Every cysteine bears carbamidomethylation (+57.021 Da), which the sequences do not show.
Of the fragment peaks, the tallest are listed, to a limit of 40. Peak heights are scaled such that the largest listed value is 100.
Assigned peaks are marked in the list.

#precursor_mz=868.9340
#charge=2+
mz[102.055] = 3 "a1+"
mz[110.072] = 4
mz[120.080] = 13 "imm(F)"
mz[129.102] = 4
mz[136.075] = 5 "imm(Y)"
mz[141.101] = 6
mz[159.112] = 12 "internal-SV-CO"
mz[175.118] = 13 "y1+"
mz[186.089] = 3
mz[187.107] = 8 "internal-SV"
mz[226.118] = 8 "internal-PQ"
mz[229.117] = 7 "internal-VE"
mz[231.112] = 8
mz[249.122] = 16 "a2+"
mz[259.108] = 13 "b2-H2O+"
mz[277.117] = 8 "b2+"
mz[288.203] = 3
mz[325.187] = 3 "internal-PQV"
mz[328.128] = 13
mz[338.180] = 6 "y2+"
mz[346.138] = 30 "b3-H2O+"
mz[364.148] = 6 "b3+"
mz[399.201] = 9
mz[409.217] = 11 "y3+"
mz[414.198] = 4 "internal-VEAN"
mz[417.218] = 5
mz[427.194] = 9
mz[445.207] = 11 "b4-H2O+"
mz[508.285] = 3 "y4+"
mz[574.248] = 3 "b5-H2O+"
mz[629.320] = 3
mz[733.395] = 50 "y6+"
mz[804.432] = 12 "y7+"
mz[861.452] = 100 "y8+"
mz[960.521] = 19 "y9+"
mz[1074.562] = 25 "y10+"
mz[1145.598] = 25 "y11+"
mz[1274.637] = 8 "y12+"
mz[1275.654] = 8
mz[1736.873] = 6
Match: EFSVEANVGAPQVAYR
Conf.: almost certain, 99%
Formula: C77H117N21O25 | Precursor mass error: +0.3 ppm | Intensity explained: 84% | Bond coverage: 13 of 15 | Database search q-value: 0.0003 | Observed mass: 1735.853 Da | Residues whose order the peaks leave open: E1-F2, P11-Q12

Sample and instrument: Peptides were produced with trypsin as the protease. The measurements were made on Q Exactive. Fragment peaks have been charge-reduced to 1+ wherever their charge could be determined.